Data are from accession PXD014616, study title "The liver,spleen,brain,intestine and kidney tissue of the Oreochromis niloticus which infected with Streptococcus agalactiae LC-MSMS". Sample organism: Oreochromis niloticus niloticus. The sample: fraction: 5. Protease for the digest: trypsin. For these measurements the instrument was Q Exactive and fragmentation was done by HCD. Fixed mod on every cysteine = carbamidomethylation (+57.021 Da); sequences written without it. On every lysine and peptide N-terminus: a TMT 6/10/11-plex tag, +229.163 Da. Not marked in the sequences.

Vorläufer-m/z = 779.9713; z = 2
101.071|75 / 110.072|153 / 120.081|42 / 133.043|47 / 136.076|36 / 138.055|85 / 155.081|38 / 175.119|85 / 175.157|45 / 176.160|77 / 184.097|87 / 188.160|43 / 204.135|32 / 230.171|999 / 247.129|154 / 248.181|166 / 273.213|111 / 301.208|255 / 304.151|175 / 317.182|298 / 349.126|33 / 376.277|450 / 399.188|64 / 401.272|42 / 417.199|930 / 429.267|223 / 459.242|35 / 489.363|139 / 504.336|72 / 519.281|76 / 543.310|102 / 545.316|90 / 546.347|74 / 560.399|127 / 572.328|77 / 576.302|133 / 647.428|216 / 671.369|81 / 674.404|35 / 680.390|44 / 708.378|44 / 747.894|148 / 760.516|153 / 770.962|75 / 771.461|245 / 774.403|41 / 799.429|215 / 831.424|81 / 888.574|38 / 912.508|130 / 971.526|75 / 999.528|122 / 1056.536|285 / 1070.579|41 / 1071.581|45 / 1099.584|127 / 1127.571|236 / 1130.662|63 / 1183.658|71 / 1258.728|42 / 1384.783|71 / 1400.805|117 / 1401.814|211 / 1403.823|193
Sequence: AQNQQLSALK [0.99]
PTMs: only the fixed ones
Chemical formula: C62[13C]8H121N17[15N]2O20
Calculated mass: 1557.9244 Da
Error: +2.3 ppm
Cleavages seen: 9 of 9
Measured neutral mass: 1557.928 Da
Annotation:
376.277 → y1
489.363 → y2
560.399 → y3
647.428 → y4
760.516 → y5
888.574 → y6
1130.662 → y8
1258.728 → y9
301.208 → b1
429.267 → b2
543.310 → b3
671.369 → b4
799.429 → b5
912.508 → b6
1070.579 → b8
1183.658 → b9
273.213 → a1
401.272 → a2
770.962 → parent-H2O++
771.461 → parent-NH3++
101.071 → imm. Q
230.171 → whole tag
1071.581 → b8 M+1